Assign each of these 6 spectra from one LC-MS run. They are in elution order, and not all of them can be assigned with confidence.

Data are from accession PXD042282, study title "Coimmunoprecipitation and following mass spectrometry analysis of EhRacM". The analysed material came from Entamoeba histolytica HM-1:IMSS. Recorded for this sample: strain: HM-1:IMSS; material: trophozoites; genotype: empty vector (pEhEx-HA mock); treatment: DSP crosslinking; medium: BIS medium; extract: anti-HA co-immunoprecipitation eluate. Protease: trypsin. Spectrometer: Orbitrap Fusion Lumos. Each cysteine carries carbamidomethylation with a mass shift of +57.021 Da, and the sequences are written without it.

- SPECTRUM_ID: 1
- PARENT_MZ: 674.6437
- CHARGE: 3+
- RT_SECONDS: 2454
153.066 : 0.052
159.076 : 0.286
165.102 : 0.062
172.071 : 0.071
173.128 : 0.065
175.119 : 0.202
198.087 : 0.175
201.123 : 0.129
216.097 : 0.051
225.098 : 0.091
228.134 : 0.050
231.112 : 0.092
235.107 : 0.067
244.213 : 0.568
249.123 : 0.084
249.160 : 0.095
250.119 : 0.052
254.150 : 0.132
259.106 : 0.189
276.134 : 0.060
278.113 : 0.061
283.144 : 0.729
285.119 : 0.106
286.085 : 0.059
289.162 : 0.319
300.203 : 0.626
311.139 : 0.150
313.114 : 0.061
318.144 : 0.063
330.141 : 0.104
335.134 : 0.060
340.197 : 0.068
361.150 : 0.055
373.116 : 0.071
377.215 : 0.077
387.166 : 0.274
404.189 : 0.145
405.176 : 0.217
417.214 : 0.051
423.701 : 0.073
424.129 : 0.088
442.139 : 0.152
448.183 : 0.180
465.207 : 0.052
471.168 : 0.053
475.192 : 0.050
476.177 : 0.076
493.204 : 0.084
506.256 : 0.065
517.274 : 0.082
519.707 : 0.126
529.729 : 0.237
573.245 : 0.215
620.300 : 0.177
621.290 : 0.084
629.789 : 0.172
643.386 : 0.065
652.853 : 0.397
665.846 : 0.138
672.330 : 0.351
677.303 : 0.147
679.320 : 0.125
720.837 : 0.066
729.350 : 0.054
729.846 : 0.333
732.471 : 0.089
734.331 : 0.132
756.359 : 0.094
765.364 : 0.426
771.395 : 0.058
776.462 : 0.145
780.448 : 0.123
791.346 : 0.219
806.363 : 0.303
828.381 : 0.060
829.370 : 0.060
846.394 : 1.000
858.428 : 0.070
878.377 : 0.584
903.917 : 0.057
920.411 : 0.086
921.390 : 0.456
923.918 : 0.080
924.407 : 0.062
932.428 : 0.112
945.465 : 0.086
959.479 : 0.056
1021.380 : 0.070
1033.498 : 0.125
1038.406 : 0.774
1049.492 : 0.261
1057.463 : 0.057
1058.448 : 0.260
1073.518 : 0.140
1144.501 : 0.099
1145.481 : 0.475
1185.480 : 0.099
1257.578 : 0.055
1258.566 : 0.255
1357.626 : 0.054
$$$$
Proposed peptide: ASGNYATVISHN[+0.9840]ADNETTR [near certain]
Modified residues: deamidation on N12 | Protein match: Large ribosomal subunit protein uL2 (RPL8, O15574) | Taxon: Entamoeba histolytica
Peaks accounted for: b2 (159.076), y1 (175.119), b3-H2O (198.087), b3 (216.097), int SGN (259.106), b4-NH3 (313.114), b4 (330.141), int GNY (335.134), y3 (377.215), a5 (465.207), b5-H2O (475.192), b5-NH3 (476.177), b5 (493.204), y4 (506.256), y9²⁺ (529.729), y10²⁺ (573.245), y5 (620.300), y11²⁺ (629.789), y12²⁺ (679.320), y13-H2O²⁺ (720.837), y13²⁺ (729.846), y14-H2O²⁺ (756.359), y14²⁺ (765.364), y7 (806.363), y16²⁺ (903.917), y8 (921.390), y17-NH3²⁺ (923.918), b18²⁺ (924.407), y17²⁺ (932.428), y9 (1058.448), y10 (1145.481), y11 (1258.566), y12 (1357.626)

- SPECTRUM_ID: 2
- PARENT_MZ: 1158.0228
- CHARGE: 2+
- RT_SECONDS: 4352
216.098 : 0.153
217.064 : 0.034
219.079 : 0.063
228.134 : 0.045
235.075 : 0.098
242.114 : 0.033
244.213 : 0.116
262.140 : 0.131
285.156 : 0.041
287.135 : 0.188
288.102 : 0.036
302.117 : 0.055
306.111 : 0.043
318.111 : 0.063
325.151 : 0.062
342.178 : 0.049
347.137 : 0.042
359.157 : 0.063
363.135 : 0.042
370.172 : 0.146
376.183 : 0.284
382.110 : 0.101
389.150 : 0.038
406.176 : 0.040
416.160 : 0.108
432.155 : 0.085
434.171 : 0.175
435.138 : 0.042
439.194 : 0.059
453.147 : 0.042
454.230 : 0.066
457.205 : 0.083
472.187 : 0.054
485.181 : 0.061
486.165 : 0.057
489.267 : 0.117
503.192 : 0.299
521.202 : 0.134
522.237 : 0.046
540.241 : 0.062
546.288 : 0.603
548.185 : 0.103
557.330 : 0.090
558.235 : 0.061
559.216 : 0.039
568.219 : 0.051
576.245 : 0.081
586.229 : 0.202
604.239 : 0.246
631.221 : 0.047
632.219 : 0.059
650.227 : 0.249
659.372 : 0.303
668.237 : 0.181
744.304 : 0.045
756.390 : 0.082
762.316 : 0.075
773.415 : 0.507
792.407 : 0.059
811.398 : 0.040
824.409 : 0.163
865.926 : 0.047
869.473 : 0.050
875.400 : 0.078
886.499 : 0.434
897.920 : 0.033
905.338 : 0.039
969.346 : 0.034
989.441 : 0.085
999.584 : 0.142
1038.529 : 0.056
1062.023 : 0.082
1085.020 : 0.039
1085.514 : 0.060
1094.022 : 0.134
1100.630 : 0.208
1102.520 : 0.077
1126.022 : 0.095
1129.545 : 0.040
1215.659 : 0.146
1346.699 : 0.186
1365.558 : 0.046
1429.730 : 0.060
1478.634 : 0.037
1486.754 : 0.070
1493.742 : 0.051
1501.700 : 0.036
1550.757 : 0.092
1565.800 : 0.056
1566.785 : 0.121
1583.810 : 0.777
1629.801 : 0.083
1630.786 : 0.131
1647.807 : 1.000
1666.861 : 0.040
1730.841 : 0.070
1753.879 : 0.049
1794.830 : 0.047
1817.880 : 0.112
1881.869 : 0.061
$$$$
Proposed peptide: SGAAM[+31.9898]SMPGM[+15.9949]MDTILNLGLNDK [likely]; else SGAAMSM[+31.9898]PGM[+15.9949]MDTILNLGLNDK [long shot]
Peaks accounted for under the best match: b3 (216.098), int SM (219.079), int LN (228.134), int AM[+31.9898] (235.075), y2 (262.140), int NLG (285.156), b4 (287.135), int PGM[+15.9949] (302.117), int AAM[+31.9898] (306.111), y3-NH3 (359.157), int GAAM[+31.9898] (363.135), y3 (376.183), int M[+31.9898]SM (382.110), b5-H2O (432.155), int AM[+31.9898]SM (453.147), y4 (489.267), y5 (546.288), int PGM[+15.9949]MD (548.185), b7-H2O (650.227), y6 (659.372), b7 (668.237), y7-NH3 (756.390), y7 (773.415), y15-CH4SO²⁺ (792.407), y15²⁺ (824.409), y8-NH3 (869.473), y8 (886.499), b10 (969.346), y9 (999.584), y10 (1100.630), precursor-CH4SO²⁺ (1126.022), y11 (1215.659), y12 (1346.699), b14-CH4SO (1365.558), y13-CH4SO (1429.730), b15-CH4SO (1478.634), y14-CH4SO (1486.754), y13 (1493.742), y14 (1550.757), y15-CH4SO (1583.810), y15-H2O (1629.801), y15-NH3 (1630.786), y15 (1647.807)

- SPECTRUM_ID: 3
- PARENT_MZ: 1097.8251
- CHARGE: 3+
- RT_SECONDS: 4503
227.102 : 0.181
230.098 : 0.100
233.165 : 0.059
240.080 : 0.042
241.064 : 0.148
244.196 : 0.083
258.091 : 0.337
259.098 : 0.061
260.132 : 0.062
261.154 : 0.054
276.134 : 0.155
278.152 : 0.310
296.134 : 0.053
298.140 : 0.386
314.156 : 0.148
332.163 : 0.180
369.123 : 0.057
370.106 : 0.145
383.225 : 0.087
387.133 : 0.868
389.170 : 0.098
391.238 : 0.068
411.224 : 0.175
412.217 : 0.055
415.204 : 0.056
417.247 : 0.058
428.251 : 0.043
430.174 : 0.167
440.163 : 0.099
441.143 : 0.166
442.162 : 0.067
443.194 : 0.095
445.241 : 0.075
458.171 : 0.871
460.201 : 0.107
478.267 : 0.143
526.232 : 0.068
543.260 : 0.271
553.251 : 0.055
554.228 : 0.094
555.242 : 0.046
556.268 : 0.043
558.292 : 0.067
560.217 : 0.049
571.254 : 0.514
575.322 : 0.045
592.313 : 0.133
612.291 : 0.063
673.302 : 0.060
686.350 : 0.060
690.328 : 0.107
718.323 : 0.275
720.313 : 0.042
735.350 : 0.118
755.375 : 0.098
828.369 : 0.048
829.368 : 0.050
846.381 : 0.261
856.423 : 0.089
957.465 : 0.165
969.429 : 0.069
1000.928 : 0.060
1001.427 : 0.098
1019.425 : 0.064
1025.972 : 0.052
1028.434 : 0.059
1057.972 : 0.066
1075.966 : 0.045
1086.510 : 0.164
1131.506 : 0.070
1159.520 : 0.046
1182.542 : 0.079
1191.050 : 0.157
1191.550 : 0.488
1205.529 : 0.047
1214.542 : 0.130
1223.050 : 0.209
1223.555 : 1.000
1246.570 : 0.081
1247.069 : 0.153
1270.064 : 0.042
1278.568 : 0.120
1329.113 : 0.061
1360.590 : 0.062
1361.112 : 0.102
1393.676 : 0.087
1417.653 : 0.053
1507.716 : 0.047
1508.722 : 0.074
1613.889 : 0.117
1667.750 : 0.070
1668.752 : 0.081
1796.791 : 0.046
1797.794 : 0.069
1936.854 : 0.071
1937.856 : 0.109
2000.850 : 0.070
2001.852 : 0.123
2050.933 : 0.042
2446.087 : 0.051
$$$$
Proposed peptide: CPEALFQPSFLGM[+15.9949]ECNGIHETTYNSIMK at M+1 [likely]; else CPEALFQPSFLGM[+15.9949]ECN[+0.9840]GIHETTYNSIMK [long shot]
Peaks accounted for under the best match: int PE (227.102), a2 (230.098), b2-H2O (240.080), b2 (258.091), int FQ (276.134), y2 (278.152), int PEA (298.140), int SIM (332.163), b3-H2O (369.123), b3 (387.133), y3 (391.238), int PEAL (411.224), a4 (430.174), b4-H2O (440.163), int PSFL (445.241), b4 (458.171), y4 (478.267), a5 (543.260), int PEALF (558.292), b5 (571.254), y5 (592.313), y10²⁺ (612.291), int PEALFQ (686.350), a6 (690.328), b6 (718.323), y6 (755.375), b7-H2O (828.369), b7-H2O isotope (829.368), b7 (846.381), y7 (856.423), y8 (957.465), y17²⁺ (1000.928), y17²⁺ isotope (1001.427), y9 (1086.510), b10-H2O (1159.520), y21-CH4SO²⁺ (1191.050), y21-CH4SO²⁺ isotope (1191.550), y21-NH3²⁺ (1214.542), y21²⁺ (1223.050), y21²⁺ isotope (1223.555), y22-NH3²⁺ (1278.568), y12 (1393.676), y13 (1507.716), y13 isotope (1508.722), y14 (1667.750), y14 isotope (1668.752), y15 (1796.791), y15 isotope (1797.794), y17-CH4SO (1936.854), y17-CH4SO isotope (1937.856), y17 (2000.850), y17 isotope (2001.852)

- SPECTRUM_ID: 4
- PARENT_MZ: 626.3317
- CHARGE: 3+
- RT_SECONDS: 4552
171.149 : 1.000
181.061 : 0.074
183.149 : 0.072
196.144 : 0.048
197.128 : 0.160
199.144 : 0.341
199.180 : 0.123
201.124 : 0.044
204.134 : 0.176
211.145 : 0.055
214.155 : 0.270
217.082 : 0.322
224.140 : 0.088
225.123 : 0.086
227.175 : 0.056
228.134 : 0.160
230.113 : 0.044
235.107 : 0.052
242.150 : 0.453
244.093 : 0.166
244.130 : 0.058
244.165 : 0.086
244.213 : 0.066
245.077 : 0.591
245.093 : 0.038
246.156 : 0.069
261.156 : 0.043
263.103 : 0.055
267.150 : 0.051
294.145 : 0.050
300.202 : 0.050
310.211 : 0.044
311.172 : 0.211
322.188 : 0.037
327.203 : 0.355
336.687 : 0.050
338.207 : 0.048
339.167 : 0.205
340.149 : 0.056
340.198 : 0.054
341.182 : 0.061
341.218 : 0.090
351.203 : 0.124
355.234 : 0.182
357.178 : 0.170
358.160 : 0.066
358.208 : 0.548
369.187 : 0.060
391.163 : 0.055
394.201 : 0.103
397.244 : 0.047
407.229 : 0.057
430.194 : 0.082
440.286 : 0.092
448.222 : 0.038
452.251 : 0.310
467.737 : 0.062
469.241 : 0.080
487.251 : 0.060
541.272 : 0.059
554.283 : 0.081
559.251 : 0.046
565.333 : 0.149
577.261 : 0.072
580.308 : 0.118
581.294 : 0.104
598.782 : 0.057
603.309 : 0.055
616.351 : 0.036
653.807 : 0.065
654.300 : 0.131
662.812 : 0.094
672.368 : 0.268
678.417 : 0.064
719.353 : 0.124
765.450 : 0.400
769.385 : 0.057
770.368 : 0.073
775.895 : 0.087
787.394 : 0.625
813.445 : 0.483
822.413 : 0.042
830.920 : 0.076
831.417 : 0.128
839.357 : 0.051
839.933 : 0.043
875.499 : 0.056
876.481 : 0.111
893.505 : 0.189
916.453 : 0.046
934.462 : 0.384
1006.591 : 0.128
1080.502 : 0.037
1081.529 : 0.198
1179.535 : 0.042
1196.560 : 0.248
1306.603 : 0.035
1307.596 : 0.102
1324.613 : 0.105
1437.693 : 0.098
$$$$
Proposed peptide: VVQLLQDFFN[+0.9840]GKEPNK [near certain]
Modified residues: deamidation on N10 | Protein match: Heat shock protein 70, putative (EHI_052860, C4M3S5) | Taxon: Entamoeba histolytica
Peaks accounted for: a2 (171.149), b2 (199.144), int LL-CO (199.180), int QL-CO (214.155), int LL (227.175), int VQ (228.134), int DF-CO (235.107), int QL (242.150), int QD (244.093), y4²⁺ (244.130), y2 (261.156), int DF (263.103), b3 (327.203), y6²⁺ (336.687), y3-H2O (340.198), y3-NH3 (341.182), int VQL (341.218), int QLL (355.234), int LQD (357.178), y3 (358.208), int QDF (391.163), y7²⁺ (394.201), int N[+0.9840]GKE (430.194), b4 (440.286), int FN[+0.9840]GK (448.222), y8²⁺ (467.737), y4-H2O (469.241), y4 (487.251), y9²⁺ (541.272), y10²⁺ (598.782), y11-H2O²⁺ (653.807), y11-NH3²⁺ (654.300), y11²⁺ (662.812), y6 (672.368), y12²⁺ (719.353), y7-H2O (769.385), y7-NH3 (770.368), y13²⁺ (775.895), y7 (787.394), y14-H2O²⁺ (830.920), y14-NH3²⁺ (831.417), y14²⁺ (839.933), y8-H2O (916.453), y8 (934.462), y9 (1081.529), y10-NH3 (1179.535), y10 (1196.560), y11-H2O (1306.603), y11-NH3 (1307.596), y11 (1324.613), y12 (1437.693)

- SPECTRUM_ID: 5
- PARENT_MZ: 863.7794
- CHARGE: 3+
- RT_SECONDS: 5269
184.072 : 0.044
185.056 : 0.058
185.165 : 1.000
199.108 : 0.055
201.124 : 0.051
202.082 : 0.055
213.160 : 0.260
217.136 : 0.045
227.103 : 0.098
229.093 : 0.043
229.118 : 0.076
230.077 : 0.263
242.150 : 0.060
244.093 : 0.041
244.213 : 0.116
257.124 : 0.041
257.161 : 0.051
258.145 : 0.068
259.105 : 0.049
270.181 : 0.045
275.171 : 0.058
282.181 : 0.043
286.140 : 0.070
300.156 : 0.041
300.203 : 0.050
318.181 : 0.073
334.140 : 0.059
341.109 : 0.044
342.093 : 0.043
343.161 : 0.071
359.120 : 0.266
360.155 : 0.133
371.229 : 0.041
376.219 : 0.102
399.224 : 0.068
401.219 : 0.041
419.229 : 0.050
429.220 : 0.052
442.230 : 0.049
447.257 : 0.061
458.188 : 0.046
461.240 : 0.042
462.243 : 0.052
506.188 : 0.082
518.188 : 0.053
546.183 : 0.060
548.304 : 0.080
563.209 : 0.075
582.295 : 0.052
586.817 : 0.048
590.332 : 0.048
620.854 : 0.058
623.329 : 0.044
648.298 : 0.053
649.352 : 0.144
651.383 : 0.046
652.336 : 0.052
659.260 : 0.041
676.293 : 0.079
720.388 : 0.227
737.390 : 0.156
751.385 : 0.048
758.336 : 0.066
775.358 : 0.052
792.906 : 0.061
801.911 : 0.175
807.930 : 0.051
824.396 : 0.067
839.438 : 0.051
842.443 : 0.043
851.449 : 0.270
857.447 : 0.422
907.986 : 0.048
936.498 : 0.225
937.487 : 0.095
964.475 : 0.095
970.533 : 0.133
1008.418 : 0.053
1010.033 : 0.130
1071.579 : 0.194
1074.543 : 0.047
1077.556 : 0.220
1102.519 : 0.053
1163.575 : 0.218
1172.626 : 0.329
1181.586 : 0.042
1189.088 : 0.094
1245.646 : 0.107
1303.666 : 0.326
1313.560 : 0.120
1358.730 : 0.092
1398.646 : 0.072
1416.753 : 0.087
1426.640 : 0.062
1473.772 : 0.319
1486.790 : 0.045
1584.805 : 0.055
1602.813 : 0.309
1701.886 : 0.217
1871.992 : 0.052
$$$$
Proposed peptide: VINN[+0.9840]EFGIVEGLMTTIHATTATQK [toss-up]; else VIN[+0.9840]NEFGIVEGLMTTIHATTATQK [toss-up]
Protein match: Glyceraldehyde-3-phosphate dehydrogenase (EHI_008200, C4LVR9) | Taxon: Entamoeba histolytica
Peaks accounted for under the best match: a2 (185.165), int VE-CO (201.124), int NN[+0.9840]-CO (202.082), b2 (213.160), int VE (229.118), int NN[+0.9840] (230.077), y2-H2O (257.161), y2-NH3 (258.145), int GIV (270.181), y2 (275.171), int VEG (286.140), int EGL (300.156), int FGI (318.181), int EFG (334.140), int NN[+0.9840]E-H2O (341.109), int INN[+0.9840] (343.161), int NN[+0.9840]E (359.120), y3 (376.219), int GIVE (399.224), b4 (442.230), y4 (447.257), int NN[+0.9840]EF (506.188), y5 (548.304), y11²⁺ (586.817), y6 (649.352), y12²⁺ (652.336), y7 (720.388), y14²⁺ (737.390), b7-NH3 (758.336), b7 (775.358), y15-H2O²⁺ (792.906), y15²⁺ (801.911), y8-H2O (839.438), y16-H2O²⁺ (842.443), y16²⁺ (851.449), y8 (857.447), y17²⁺ (907.986), y18²⁺ (936.498), y9 (970.533), y19²⁺ (1010.033), y10 (1071.579), y11 (1172.626), y22²⁺ (1189.088), y12 (1303.666), y13 (1416.753), y14 (1473.772), y15-H2O (1584.805), y15 (1602.813), y16 (1701.886), y18 (1871.992)

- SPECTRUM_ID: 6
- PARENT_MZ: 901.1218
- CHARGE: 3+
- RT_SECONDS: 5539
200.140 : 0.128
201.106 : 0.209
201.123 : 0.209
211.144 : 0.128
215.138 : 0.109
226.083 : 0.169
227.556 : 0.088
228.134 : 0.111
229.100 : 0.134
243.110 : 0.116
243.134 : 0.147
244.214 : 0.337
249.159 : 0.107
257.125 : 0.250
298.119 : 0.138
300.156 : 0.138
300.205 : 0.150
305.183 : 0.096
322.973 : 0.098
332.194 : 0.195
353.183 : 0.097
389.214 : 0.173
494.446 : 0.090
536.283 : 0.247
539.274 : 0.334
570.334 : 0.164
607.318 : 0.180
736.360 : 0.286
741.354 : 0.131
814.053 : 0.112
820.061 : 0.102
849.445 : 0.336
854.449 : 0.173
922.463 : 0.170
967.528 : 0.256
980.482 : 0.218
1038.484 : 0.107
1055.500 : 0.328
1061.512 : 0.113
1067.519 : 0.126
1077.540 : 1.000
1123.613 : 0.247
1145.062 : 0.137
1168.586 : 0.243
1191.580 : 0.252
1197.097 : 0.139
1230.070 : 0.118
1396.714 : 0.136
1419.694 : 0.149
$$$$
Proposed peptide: AGQLGELEEQLIDLNPMLEAFGNAK at M+1 [near certain]
Modified residues: none | Protein match: Myosin heavy chain (EHI_110180, C4LU72) | Taxon: Entamoeba histolytica
Peaks accounted for: y2-H2O (200.140), int PM-CO (201.106), y2-NH3 (201.123), int EL-CO (215.138), int LN (228.134), int PM (229.100), int GNA (243.110), int EL (243.134), b3 (257.125), int LGE (300.156), y3 (332.194), b4-NH3 (353.183), y4 (389.214), y5 (536.283), y10²⁺ (539.274), y6 (607.318), y7 (736.360), y8 (849.445), y9 (980.482), b10-NH3 (1038.484), b10 (1055.500), y10 (1077.540), b11 (1168.586), y11 (1191.580), y13 (1419.694)